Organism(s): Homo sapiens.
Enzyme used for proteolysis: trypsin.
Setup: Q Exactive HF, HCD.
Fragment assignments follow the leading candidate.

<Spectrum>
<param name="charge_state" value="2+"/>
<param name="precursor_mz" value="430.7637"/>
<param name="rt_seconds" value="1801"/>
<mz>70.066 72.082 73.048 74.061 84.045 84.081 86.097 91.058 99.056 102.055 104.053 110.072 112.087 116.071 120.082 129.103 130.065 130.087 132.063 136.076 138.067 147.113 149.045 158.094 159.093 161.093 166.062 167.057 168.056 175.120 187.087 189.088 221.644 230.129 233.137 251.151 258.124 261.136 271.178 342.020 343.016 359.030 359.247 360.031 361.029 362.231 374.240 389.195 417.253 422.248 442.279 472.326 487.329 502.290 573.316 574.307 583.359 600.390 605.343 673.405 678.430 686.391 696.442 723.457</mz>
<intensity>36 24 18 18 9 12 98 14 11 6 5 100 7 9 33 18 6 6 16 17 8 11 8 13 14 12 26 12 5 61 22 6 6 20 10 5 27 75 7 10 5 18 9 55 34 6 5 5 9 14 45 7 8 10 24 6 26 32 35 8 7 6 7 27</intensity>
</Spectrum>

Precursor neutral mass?
859.513 Da. Working: subtract the proton mass 1.00728 from the m/z, then multiply by 2.

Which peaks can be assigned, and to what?
175.120 (y1); 723.457 (y6); 362.231 (y6^2+); 251.151 (b2); 573.316 (b5); 158.094 (y1-NH3); 271.178 (y2-NH3); 233.137 (b2-H2O); 422.248 (p-NH3^2+); 70.066 (imm(P)); 84.045 (imm(Q-NH3)); 86.097 (imm(L/I)); 110.072 (imm(H)); 112.087 (imm(R-NH3))

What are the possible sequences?
HLPPQLR
Estimated probability: 0.95

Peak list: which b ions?
b2 and b5.

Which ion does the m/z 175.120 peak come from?
The ion y1 gives the peak at m/z 175.120; it corresponds to the last residue (R), charge 1+.

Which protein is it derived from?
Condensin complex subunit 1 (NCAPD2, Q15021), residues 36 to 42.

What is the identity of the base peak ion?
m/z 110.072 is imm(H): the immonium ion of histidine.